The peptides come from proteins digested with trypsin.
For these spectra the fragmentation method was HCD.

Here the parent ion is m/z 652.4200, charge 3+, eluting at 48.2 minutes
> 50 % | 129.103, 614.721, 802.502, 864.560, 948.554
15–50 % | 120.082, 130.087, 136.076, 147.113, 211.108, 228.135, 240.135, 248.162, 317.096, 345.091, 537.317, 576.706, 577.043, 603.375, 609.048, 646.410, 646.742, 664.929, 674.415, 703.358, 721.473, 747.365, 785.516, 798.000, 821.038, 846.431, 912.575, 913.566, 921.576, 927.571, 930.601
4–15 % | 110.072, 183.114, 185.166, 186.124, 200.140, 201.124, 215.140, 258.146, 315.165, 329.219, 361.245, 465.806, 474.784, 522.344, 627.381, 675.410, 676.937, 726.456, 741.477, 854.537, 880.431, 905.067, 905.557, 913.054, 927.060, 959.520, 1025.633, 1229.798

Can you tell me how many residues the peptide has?
18 residues long.

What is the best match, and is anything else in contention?
  INSAKLVSVLKKALEITK 90%

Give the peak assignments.
129.103: y1-H2O, 130.087: y1-NH3, 147.113: y1, 200.140: a2, 211.108: b2-NH3, 215.140: internal IT, 228.135: b2, 248.162: y2, 315.165: b3, 361.245: y3, 465.806: y8 2+, 522.344: y9 2+, 576.706: y16 3+, 577.043: y16 3+ iso1, 603.375: y5, 614.721: y17 3+, 627.381: b6, 646.410: prec-H2O 3+, 646.742: prec-NH3 3+, 664.929: y12 2+, 674.415: y6, 676.937: b13 2+, 721.473: y13 2+, 726.456: b7, 785.516: y14 2+, 798.000: b15 2+, 802.502: y7, 821.038: y15 2+, 854.537: b16 2+, 864.560: y16 2+, 905.067: b17 2+, 912.575: y8-H2O, 913.054: y17-NH3 2+, 913.566: y8-NH3, 921.576: y17 2+, 930.601: y8, 1025.633: b10, 1229.798: y11